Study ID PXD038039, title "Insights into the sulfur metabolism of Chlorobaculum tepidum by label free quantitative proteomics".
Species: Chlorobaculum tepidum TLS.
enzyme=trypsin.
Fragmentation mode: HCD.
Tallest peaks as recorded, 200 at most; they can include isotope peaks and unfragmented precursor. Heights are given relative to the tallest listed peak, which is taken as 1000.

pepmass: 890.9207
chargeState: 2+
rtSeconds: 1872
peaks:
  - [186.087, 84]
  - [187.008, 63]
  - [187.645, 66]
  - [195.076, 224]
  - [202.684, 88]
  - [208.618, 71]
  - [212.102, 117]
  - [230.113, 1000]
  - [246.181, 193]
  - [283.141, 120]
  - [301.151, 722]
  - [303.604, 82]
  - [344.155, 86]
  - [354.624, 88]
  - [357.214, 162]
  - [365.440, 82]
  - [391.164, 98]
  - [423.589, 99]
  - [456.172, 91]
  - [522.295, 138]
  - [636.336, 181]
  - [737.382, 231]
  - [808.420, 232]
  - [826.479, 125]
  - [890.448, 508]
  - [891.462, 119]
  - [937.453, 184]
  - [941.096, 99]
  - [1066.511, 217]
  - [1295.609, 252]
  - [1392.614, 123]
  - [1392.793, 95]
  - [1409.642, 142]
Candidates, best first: {"TQAANTQEEATNFEVK": "firm"}
Modifications: none; Formula: C74H117N21O30; Monoisotopic mass: 1779.8275 Da; Precursor mass error: -0.4 ppm; Share of listed intensity explained: 67%; Organism: Chlorobaculum tepidum; Precursor neutral mass: 1779.827 Da
Annotation:
186.087	internal AN
212.102	b2-H2O
230.113	b2
246.181	y2
283.141	b3-H2O
301.151	b3
344.155	internal NTQ
357.214	y3-H2O
391.164	internal NFE
522.295	y4
636.336	y5
737.382	y6
808.420	y7
937.453	y8
1066.511	y9
1295.609	y11
1409.642	y12